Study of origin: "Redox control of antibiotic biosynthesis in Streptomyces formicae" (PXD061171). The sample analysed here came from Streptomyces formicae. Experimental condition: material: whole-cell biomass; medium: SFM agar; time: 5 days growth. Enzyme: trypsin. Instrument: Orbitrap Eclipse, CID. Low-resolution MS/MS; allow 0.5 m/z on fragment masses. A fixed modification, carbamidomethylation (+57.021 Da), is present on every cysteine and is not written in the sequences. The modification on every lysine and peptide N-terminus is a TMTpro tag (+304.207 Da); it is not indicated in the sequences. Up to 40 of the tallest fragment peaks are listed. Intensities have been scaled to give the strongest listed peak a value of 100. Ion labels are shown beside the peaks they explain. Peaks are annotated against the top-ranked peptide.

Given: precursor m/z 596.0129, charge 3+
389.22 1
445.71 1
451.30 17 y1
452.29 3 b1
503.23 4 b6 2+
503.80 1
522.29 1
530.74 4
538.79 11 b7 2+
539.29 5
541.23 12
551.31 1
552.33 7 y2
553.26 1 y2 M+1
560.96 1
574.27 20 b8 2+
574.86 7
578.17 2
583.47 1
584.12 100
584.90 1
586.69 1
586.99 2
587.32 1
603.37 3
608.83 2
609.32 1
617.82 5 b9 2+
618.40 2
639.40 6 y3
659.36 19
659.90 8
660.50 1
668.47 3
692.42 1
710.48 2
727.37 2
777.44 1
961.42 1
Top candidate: FPEVLDAASTK (very strong, 99%)
Calculated monoisotopic mass: 1785.0169 Da
Error: -0.0 ppm
Matched intensity: 28%